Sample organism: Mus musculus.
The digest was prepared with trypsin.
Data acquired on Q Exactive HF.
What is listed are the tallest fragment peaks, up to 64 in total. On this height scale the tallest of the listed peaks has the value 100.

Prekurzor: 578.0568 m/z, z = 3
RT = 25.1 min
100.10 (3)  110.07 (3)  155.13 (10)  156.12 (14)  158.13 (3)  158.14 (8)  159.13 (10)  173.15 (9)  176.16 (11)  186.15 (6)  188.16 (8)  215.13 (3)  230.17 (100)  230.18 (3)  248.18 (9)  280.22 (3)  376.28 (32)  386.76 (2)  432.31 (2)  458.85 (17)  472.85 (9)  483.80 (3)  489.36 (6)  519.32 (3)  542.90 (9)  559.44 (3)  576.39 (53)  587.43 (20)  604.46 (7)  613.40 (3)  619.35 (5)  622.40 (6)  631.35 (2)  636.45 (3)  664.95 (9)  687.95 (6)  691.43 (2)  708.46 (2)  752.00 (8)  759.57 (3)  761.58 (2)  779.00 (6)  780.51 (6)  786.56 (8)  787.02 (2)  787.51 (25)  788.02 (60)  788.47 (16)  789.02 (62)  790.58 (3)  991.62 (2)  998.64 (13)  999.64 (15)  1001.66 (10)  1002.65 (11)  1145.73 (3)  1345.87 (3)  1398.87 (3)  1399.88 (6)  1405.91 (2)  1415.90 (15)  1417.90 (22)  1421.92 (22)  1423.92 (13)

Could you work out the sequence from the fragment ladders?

The 3+ precursor at m/z 578.0568 corresponds to a neutral mass of 1731.149 Da.

y series, reading in from the C-terminus, initial value water plus a proton (19.018):
y1 376.28: +357.26 = K(+229.16)
y2 489.36: +113.08 = L/I
y3 576.39: +87.03 = S
y4 691.43: +115.04 = D
y5 788.47: +97.04 = P
y6 1145.73: +357.26 = K(+229.16)
From the last y ion to the whole peptide (MH+): 586.43 = K(+229.16) with the terminal +229.16

We match the spectrum to [TMT6plex]-K[TMT6plex]K[TMT6plex]PDSIK[TMT6plex], calculated mass 1731.143 Da. Caveat: nothing in these steps tells L from I.

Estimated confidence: 99%
Explained peaks: {"intact tag": 230.17, "y_1": 376.28, "b_2^2": 472.85, "y_2": 489.36, "a_1": 559.44, "y_3": 576.39, "b_1": 587.43, "b_5-18^2": 613.40, "b_5^2": 622.40, "y_4": 691.43, "y_5": 788.47, "y_6": 1145.73}